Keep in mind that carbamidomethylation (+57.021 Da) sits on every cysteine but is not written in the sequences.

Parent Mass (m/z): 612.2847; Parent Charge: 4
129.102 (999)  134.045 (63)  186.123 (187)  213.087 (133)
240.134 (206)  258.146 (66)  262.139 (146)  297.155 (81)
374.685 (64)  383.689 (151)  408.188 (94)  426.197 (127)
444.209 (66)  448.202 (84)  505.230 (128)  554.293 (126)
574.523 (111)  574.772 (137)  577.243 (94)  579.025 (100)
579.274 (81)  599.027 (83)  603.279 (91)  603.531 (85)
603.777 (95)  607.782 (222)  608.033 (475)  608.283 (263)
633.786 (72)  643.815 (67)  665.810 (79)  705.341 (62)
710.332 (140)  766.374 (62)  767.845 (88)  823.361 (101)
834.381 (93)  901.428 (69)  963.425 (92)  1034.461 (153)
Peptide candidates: {"EGKEKPDQDAEGKAEEKEGEKD": 0.99}
Calculated mass: 2445.1143 Da; Precursor error: -1.9 ppm; Explained intensity: 63%; Bonds covered: 11 of 21; Protein match: Brain acid soluble protein 1 (BASP1, P80723); Residues: 53-74; Order not shown by the fragments: E1-E4, K5-Q8, A10-K13, G19-E20
Marked peaks:
129.102 (999)[?]  134.045 (63)[y(1)]  186.123 (187)[int(GK)]  213.087 (133)[int(PD)]
240.134 (206)[int(KE-H2O)]  258.146 (66)[int(KE)]  262.139 (146)[y(2)]  297.155 (81)[b(3)-H2O]
374.685 (64)[?]  383.689 (151)[b(7)-H2O++]  408.188 (94)[?]  426.197 (127)[b(4)-H2O]
444.209 (66)[b(4)]  448.202 (84)[y(4)]  505.230 (128)[b(9)-H2O++]  554.293 (126)[b(5)-H2O]
574.523 (111)[?]  574.772 (137)[?]  577.243 (94)[y(5)]  579.025 (100)[?]
579.274 (81)[?]  599.027 (83)[?]  603.279 (91)[?]  603.531 (85)[?]
603.777 (95)[?]  607.782 (222)[precursor-H2O++++]  608.033 (475)[precursor-NH3++++]  608.283 (263)[precursor-NH3++++ M+1]
633.786 (72)[b(12)-H2O++]  643.815 (67)[?]  665.810 (79)[y(12)-H2O++]  705.341 (62)[y(6)]
710.332 (140)[y(13)++]  766.374 (62)[b(7)-H2O]  767.845 (88)[y(14)++]  823.361 (101)[y(15)-NH3++]
834.381 (93)[y(7)]  901.428 (69)[?]  963.425 (92)[y(8)]  1034.461 (153)[y(9)]

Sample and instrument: Taxon: Homo sapiens. Sample details: clinical group: histologically normal; time: adult; material: frontal cortex; extract: basic reversed-phase peptide fractionation; method: basic reversed-phase fractionation, LTQ Orbitrap Elite; fraction: 03. Acquired with HCD fragmentation.